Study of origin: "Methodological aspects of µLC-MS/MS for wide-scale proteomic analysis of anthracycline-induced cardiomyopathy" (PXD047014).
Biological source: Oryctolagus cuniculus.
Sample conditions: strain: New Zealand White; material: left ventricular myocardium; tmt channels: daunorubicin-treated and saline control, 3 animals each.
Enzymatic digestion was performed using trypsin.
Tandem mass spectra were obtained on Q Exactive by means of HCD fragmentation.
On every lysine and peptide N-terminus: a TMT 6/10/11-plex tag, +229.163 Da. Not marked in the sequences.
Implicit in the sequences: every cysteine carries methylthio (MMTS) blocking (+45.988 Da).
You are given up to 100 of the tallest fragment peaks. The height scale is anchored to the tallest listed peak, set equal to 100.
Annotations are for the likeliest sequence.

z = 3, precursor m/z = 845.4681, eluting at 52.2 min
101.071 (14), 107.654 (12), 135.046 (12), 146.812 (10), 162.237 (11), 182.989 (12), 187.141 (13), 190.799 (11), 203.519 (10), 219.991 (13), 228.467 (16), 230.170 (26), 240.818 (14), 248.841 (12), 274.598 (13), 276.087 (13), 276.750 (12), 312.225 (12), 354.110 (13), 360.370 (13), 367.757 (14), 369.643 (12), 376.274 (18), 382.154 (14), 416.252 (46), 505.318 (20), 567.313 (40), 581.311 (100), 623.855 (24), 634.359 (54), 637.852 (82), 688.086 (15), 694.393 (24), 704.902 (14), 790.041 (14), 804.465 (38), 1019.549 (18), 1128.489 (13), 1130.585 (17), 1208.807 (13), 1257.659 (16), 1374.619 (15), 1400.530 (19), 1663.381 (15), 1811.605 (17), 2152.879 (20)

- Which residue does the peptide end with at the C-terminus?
  Lysine, K.

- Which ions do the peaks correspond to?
  y1	376.274
y2	505.318
y3	634.359
y5	804.465
y7	1019.549
b3^2+	416.252
b6^2+	581.311
b7^2+	637.852
b8^2+	694.393
y8-17	1130.585
b7-17	1257.659
imm Q	101.071
intact tag	230.170

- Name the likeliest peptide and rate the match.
    KEDSNELIQSQGIEEK, probability 99%